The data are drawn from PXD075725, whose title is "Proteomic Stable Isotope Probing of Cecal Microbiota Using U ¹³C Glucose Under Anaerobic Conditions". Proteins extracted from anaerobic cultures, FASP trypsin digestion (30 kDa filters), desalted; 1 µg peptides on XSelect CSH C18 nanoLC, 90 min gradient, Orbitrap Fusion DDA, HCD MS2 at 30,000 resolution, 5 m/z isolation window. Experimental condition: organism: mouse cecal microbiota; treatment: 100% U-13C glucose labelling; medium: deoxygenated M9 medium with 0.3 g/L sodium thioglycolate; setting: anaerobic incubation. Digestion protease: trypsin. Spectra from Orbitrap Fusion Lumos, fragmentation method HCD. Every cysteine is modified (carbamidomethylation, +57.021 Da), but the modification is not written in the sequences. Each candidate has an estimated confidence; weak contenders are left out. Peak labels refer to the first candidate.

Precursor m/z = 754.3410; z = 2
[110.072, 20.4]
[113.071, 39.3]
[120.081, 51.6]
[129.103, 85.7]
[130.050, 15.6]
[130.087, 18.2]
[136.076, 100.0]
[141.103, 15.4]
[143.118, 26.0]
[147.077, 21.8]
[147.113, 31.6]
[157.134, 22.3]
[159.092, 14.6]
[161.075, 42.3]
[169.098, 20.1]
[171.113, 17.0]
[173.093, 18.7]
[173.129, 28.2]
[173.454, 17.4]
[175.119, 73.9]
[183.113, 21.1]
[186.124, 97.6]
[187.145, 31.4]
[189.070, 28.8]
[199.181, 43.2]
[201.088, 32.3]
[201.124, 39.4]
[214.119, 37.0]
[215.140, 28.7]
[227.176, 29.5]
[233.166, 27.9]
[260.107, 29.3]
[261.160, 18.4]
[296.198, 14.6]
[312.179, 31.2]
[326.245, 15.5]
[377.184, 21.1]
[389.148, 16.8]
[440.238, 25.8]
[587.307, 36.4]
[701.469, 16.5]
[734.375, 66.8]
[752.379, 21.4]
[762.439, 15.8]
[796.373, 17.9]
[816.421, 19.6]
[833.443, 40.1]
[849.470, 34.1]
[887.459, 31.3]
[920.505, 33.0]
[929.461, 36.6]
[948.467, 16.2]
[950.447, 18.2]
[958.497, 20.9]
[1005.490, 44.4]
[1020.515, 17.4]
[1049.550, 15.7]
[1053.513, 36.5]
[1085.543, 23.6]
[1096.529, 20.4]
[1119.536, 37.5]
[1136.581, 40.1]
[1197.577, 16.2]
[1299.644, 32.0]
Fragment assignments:
  175.119 y1
  312.179 y2
  440.238 y3
  587.307 y4
  734.375 y5
  833.443 y6
  948.467 y7
  1005.490 y8
  1119.536 y9
  189.070 b2
  260.107 b3
  389.148 b4
  816.421 y6-NH3
  161.075 a2
  110.072 imm H
  120.081 imm F
Interpretation: GMAENGDVFFQHR, 99%
Mods: none | Mass error: +0.0 ppm | Bonds covered: 11 of 12 | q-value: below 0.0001 | Observed mass: 1506.667 Da | Residues whose order the peaks leave open: G1-M2